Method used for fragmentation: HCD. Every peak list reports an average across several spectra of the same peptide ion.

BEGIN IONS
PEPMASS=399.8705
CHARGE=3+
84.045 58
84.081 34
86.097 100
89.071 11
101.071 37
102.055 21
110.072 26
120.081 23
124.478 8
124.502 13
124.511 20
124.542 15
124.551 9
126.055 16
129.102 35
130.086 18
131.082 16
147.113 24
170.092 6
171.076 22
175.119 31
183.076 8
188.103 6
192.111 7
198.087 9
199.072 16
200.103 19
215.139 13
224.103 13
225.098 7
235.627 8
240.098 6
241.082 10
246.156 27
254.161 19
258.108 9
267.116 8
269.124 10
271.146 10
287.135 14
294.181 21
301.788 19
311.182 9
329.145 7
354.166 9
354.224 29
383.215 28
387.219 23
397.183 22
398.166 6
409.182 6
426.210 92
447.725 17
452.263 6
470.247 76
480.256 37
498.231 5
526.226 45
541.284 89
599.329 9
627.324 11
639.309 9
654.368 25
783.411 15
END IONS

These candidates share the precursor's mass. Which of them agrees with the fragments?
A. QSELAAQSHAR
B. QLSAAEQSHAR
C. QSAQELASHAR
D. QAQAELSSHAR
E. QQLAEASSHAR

C, that is, QSAQELASHAR. A count of matched b and y ions gives 6 for A, 6 for B, 11 for C, 7 for D and 6 for E.

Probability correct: 0.99
Assigned peaks: 175.119 -> y(1); 246.156 -> y(2); 383.215 -> y(3); 192.111 -> y(3)^2; 470.247 -> y(4); 235.627 -> y(4)^2; 541.284 -> y(5); 271.146 -> y(5)^2; 654.368 -> y(6); 783.411 -> y(7); 287.135 -> b(3); 447.725 -> y(8)-17^2; 198.087 -> b(2)-18; 199.072 -> b(2)-17; 269.124 -> b(3)-18; 397.183 -> b(4)-18; 398.166 -> b(4)-17; 526.226 -> b(5)-18; 639.309 -> b(6)-18; 101.071 -> a(1); 188.103 -> a(2); 200.103 -> int AQ; 225.098 -> int SH; 240.098 -> int QE-18; 258.108 -> int QE; 329.145 -> int AQE; 84.045 -> immonium E-18; 86.097 -> immonium L/I; 102.055 -> immonium E; 110.072 -> immonium H